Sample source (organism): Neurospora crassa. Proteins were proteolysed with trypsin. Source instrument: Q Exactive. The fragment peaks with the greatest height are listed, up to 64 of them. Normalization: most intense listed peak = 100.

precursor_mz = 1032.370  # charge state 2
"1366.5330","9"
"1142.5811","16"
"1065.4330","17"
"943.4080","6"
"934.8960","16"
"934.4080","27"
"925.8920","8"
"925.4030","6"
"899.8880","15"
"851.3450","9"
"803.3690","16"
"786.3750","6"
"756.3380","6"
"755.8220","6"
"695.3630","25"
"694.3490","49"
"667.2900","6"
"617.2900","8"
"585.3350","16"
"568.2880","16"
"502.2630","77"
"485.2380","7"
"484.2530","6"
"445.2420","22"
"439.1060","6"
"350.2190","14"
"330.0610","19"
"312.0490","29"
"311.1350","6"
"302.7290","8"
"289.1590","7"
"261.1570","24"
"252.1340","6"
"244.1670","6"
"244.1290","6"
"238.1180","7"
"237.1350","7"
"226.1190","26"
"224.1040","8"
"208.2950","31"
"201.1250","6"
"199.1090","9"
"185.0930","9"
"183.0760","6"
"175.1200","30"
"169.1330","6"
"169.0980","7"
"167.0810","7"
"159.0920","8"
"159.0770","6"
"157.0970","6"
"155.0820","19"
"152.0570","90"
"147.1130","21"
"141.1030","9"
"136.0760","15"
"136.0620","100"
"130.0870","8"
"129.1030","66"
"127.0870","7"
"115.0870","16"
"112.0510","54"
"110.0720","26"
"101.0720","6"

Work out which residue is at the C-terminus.
K, lysine.

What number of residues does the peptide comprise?
It contains 18 residues.

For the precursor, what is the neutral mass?
Evaluating 2 × (m/z − 1.00728) gives 2062.725 Da.

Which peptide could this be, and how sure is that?
S(ph)PGRGDDS(ph)DVDWDGPSNK
Confidence in the match: 99%
Also possible: none

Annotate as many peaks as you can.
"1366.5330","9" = none
"1142.5811","16" = none
"1065.4330","17" = none
"943.4080","6" = none
"934.8960","16" = none
"934.4080","27" = none
"925.8920","8" = none
"925.4030","6" = none
"899.8880","15" = y17-H3PO4++
"851.3450","9" = none
"803.3690","16" = y7
"786.3750","6" = none
"756.3380","6" = none
"755.8220","6" = none
"695.3630","25" = none
"694.3490","49" = none
"667.2900","6" = none
"617.2900","8" = y6
"585.3350","16" = none
"568.2880","16" = none
"502.2630","77" = y5
"485.2380","7" = y5-NH3
"484.2530","6" = y5-H2O
"445.2420","22" = y4
"439.1060","6" = none
"350.2190","14" = none
"330.0610","19" = none
"312.0490","29" = none
"311.1350","6" = none
"302.7290","8" = none
"289.1590","7" = none
"261.1570","24" = y2
"252.1340","6" = none
"244.1670","6" = none
"244.1290","6" = y2-NH3
"238.1180","7" = none
"237.1350","7" = none
"226.1190","26" = none
"224.1040","8" = b3-H3PO4
"208.2950","31" = none
"201.1250","6" = none
"199.1090","9" = none
"185.0930","9" = none
"183.0760","6" = none
"175.1200","30" = none
"169.1330","6" = none
"169.0980","7" = none
"167.0810","7" = b2-H3PO4
"159.0920","8" = immonium W
"159.0770","6" = none
"157.0970","6" = none
"155.0820","19" = none
"152.0570","90" = none
"147.1130","21" = y1
"141.1030","9" = none
"136.0760","15" = none
"136.0620","100" = none
"130.0870","8" = y1-NH3
"129.1030","66" = y1-H2O
"127.0870","7" = none
"115.0870","16" = none
"112.0510","54" = none
"110.0720","26" = none
"101.0720","6" = none